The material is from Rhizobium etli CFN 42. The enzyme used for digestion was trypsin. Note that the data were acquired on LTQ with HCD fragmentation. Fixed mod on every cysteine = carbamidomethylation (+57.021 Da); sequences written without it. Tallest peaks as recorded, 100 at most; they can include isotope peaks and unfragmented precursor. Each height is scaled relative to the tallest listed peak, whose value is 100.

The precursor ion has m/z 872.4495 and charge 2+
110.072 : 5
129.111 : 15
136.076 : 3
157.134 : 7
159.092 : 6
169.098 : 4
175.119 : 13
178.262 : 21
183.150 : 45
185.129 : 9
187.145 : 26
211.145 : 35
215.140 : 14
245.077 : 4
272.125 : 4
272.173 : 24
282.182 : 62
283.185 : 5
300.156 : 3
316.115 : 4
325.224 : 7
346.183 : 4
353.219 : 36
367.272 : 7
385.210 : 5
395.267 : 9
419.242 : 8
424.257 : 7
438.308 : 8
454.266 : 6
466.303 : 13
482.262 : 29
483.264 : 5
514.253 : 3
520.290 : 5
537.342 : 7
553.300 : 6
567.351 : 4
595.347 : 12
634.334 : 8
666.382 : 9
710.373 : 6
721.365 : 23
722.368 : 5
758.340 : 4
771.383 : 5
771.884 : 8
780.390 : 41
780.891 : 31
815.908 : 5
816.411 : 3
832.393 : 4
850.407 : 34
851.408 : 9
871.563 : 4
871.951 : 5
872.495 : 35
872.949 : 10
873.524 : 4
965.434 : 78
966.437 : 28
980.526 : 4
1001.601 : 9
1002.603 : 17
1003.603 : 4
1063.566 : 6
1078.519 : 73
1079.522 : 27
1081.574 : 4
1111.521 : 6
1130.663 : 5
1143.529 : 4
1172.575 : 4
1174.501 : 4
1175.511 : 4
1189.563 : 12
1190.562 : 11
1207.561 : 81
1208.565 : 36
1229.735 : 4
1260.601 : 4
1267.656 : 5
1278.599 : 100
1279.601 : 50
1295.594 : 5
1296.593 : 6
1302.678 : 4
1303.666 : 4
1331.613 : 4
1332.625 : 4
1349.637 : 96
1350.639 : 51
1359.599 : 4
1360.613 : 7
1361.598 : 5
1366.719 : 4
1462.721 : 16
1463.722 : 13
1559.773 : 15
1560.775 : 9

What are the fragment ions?
175.119 -> y1 +R; 272.173 -> y2 +P; 419.242 -> y3 +F; 520.290 -> y4 +T; 634.334 -> y5 +N; 721.365 -> y6 +S; 850.407 -> y7 +E; 965.434 -> y8 +D; 1078.519 -> y9 +I; 1207.561 -> y10 +E; 1278.599 -> y11 +A; 1349.637 -> y12 +A; 1462.721 -> y13 +L; 1559.773 -> y14 +P; 780.390 -> y14++; 815.908 -> y15++ +A; 185.129 -> b2 +IA; 282.182 -> b3 +P; 395.267 -> b4 +L; 466.303 -> b5 +A; 537.342 -> b6 +A; 666.382 -> b7 +E; 832.393 -> y7-H2O; 771.383 -> y14-H2O++; 771.884 -> y14-NH3++; 157.134 -> a2; 367.272 -> a4; 438.308 -> a5; 169.098 -> internal-AP; 183.150 -> internal-PL-CO; 211.145 -> internal-PL; 245.077 -> internal-DE; 272.125 -> internal-AAE; 353.219 -> internal-APLA; 385.210 -> internal-LAAE; 482.262 -> internal-PLAAE; 595.347 -> internal-PLAAEI; 283.185 -> b3 M+1; 483.264 -> internal-PLAAE M+1; 722.368 -> y6 M+1; 780.891 -> y14++ M+1; 816.411 -> y15++ M+1; 851.408 -> y7 M+1; 966.437 -> y8 M+1; 1079.522 -> y9 M+1; 1208.565 -> y10 M+1; 1279.601 -> y11 M+1; 1350.639 -> y12 M+1; 1463.722 -> y13 M+1; 1560.775 -> y14 M+1

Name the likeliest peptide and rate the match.
IAPLAAEIDESNTFPR
Confidence: 0.99

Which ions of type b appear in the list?
b2, b3, b4, b5, b6 and b7.